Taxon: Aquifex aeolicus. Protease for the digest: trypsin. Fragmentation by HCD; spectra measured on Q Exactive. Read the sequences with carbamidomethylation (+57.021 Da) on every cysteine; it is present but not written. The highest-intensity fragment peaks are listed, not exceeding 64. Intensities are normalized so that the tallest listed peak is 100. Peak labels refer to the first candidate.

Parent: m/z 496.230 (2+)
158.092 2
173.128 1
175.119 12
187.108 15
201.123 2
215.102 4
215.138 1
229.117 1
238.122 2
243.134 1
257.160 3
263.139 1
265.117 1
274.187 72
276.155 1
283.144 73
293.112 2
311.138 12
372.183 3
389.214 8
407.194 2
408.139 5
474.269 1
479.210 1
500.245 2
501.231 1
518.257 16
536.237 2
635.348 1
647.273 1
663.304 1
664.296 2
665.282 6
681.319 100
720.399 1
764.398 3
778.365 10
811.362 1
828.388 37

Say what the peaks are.
y1-NH3 158.092
y1 175.119
int(DV-CO) 187.108
int(DV) 215.102
y2-NH3 257.160
int(YE-CO) 265.117
y2 274.187
a2 283.144
int(YE) 293.112
b2 311.138
y3-NH3 372.183
y3 389.214
int(YED) 408.139
y4-H2O 500.245
y4-NH3 501.231
y4 518.257
y5-H2O 663.304
y5-NH3 664.296
y5 681.319
y6-NH3 811.362
y6 828.388

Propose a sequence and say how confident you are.
#1 YFYEDVR, probability 0.99

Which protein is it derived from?
DNA-directed RNA polymerase subunit beta (rpoB, O67762), residues 254 to 260.

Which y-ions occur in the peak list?
y1, y2, y3, y4, y5 and y6.

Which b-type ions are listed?
b2.